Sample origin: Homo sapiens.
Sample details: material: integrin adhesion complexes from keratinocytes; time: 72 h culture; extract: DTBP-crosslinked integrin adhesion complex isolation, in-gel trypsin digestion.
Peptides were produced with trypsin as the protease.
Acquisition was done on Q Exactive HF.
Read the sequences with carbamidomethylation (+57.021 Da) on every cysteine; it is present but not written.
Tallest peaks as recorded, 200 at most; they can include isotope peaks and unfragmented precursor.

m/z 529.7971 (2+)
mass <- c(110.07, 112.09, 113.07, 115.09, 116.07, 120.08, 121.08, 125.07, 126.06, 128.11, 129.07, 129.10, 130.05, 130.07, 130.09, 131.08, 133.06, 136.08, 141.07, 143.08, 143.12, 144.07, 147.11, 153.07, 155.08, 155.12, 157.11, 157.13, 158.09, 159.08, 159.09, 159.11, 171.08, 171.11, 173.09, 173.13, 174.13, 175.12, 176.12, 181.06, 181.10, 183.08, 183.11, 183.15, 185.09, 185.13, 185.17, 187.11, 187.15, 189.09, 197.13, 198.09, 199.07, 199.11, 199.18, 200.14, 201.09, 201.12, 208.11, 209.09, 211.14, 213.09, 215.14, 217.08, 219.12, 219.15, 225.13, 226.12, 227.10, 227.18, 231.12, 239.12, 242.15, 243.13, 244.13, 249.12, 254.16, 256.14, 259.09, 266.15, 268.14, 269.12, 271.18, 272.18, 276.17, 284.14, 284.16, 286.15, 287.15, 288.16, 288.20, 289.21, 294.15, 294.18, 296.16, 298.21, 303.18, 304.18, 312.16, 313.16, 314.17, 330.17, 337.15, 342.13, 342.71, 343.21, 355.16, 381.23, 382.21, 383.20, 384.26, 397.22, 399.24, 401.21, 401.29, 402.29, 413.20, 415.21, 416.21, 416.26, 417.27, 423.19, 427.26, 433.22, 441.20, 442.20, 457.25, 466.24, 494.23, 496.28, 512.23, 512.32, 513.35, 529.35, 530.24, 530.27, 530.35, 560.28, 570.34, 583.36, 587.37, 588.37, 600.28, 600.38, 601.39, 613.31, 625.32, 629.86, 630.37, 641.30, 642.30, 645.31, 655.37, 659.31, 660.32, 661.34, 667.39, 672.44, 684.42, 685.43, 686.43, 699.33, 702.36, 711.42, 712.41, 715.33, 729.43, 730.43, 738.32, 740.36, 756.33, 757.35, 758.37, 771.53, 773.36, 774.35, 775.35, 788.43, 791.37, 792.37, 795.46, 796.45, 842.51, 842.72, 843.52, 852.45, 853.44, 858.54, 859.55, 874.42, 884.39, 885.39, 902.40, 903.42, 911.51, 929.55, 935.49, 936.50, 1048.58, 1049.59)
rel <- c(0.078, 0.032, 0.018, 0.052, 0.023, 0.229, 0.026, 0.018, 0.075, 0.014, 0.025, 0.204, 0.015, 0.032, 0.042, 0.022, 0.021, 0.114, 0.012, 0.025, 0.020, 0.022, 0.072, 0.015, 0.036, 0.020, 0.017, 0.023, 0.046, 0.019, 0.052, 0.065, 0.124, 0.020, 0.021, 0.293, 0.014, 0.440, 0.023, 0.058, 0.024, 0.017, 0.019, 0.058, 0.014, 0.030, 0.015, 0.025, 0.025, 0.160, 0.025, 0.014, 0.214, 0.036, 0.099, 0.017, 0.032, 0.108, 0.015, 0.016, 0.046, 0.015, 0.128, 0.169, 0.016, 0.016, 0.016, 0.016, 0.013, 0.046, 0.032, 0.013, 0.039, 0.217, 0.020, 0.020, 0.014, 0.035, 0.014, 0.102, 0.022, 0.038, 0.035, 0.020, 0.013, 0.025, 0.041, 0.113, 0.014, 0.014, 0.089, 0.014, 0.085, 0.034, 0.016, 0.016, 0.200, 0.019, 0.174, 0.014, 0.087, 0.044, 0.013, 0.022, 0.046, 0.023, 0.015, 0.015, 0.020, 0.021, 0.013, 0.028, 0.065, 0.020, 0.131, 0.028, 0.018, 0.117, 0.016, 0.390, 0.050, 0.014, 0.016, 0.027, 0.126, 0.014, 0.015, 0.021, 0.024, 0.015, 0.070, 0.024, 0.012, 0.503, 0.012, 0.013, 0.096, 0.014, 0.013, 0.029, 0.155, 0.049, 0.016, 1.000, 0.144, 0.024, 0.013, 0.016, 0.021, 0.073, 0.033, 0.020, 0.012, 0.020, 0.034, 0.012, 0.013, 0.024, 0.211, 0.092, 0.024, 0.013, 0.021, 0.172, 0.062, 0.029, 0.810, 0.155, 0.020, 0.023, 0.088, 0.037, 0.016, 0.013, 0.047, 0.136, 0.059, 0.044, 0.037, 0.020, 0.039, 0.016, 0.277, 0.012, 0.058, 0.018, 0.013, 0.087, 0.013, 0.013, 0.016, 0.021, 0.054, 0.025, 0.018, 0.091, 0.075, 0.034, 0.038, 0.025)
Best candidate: ESLEALLQR
Probability: 0.99
Competing matches: none
Theoretical neutral mass: 1057.5768 Da; Error: +2.7 ppm; Bonds covered: 7 of 8; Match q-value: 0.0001; Source protein: Pre-mRNA-processing factor 6 (PRPF6, O94906); Taxon: Homo sapiens; Precursor neutral mass: 1057.580 Da; Order not fixed by the main ion series: A5-L6
Fragment assignments: imm. R-NH3 112.09, y1-H2O 157.11, internal AL-CO 157.13, y1-NH3 158.09, internal EA-CO 173.09, internal SL-CO 173.13, internal SL-CO iso1 174.13, y1 175.12, y1 iso1 176.12, internal EA-H2O 183.08, internal SL-H2O 183.11, internal AL 185.13, a2 189.09, b2-H2O 199.07, internal LL-CO 199.18, internal EA 201.09, internal SL 201.12, internal LE-CO 215.14, b2 217.08, internal LL 227.18, internal LQ 242.15, internal LE 243.13, y2-NH3 286.15, y2-NH3 iso1 287.15, internal LEA-H2O 296.16, internal ALL 298.21, y2 303.18, y2 iso1 304.18, b3-H2O 312.16, b3-H2O iso1 313.16, internal LEA 314.17, b3 330.17, y3-NH3 399.24, y3 416.26, y3 iso1 417.27, internal LEAL 427.26, b4-H2O 441.20, b4-H2O iso1 442.20, b5-H2O 512.23, y4-NH3 512.32, y5-NH3 583.36, y5 600.38, y5 iso1 601.39, b6-H2O 625.32, y6-H2O 711.42, y6 729.43, y6 iso1 730.43, y7 842.51, y7 iso1 843.52, y8 929.55